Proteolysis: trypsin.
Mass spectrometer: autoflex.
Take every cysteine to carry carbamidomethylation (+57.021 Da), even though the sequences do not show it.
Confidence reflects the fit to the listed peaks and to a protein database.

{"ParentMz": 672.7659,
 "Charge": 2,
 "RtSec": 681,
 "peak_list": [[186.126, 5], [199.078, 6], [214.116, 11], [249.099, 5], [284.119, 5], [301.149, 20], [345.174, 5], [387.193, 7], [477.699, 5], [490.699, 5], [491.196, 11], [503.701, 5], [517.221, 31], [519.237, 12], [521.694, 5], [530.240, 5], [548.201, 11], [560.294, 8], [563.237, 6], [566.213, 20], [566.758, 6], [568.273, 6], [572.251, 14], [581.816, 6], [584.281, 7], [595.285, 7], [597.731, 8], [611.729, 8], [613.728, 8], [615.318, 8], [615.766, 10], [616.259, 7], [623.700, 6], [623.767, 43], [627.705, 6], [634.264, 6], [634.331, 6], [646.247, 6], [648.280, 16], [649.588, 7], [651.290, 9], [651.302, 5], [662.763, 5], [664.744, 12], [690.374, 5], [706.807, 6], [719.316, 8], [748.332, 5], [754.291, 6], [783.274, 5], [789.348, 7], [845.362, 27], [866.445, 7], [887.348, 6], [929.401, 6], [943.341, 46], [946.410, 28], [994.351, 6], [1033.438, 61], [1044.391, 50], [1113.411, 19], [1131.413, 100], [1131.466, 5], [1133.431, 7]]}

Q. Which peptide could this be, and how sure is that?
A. NVSTGS[Phospho]AENEEK
ID confidence: 99%

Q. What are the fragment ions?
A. 214.116 [b2], 284.119 [b3-NH3], 301.149 [b3], 345.174 [internal VSTG], 517.221 [y10-H3PO4²⁺], 519.237 [y4], 566.213 [y10²⁺], 566.758 [y11-H3PO4²⁺], 648.280 [y5], 719.316 [y6], 845.362 [y8-H3PO4], 943.341 [y8], 946.410 [y9-H3PO4], 1033.438 [y10-H3PO4], 1044.391 [y9], 1113.411 [y10-H2O], 1131.413 [y10]